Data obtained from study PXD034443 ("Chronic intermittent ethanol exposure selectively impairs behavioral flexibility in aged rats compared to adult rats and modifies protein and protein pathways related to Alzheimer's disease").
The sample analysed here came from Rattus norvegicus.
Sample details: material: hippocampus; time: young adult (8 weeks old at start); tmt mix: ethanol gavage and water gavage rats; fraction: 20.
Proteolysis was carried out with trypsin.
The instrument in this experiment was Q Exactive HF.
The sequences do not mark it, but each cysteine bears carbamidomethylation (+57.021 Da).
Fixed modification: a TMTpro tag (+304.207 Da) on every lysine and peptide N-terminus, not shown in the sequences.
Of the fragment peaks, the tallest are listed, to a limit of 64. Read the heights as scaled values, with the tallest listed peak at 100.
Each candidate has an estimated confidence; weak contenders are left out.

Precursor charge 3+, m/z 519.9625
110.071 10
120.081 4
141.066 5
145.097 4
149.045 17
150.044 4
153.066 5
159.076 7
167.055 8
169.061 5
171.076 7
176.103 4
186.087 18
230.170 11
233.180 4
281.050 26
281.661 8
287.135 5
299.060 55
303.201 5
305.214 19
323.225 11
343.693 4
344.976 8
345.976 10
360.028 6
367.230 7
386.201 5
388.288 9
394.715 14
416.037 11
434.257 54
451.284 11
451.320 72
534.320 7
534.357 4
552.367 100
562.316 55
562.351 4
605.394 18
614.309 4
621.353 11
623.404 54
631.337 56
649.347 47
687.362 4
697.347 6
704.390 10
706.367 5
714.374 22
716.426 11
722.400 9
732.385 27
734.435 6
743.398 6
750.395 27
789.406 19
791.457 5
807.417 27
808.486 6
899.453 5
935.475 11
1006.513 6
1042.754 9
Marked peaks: y1 +K = 451.32, y2 +T = 552.37, y3 +A = 623.40, y5 +GQ = 808.49, b1 +E = 434.26, b2 +Q = 562.32, b3 +S = 649.35, b4 +T = 750.40, b5 +G = 807.42, b6 +Q = 935.48, b7 +A = 1006.51, y2-H2O = 534.36, y3-H2O = 605.39, y3-H2O++ = 303.20, y4-NH3 = 734.44, y4-H2O++ = 367.23, y5-NH3 = 791.46, b3-H2O = 631.34, b4-H2O = 732.39, b5-H2O = 789.41, a2 = 534.32, a3 = 621.35, a4 = 722.40, internal TG-H2O = 141.07, internal TG = 159.08, internal GQ = 186.09, internal TGQ = 287.14, cleaved tag = 305.21
Sequence: EQSTGQATK
How sure: 99%
PTMs: only the fixed ones | Elemental formula: C53[13C]14H114N14[15N]4O23 | Monoisotopic mass: 1556.8655 Da | Share of listed intensity explained: 66% | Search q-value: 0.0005 | From protein: Copine-6 (Cpne6, A6KH05) | Position in protein: 426-434 | Neutral mass: 1556.866 Da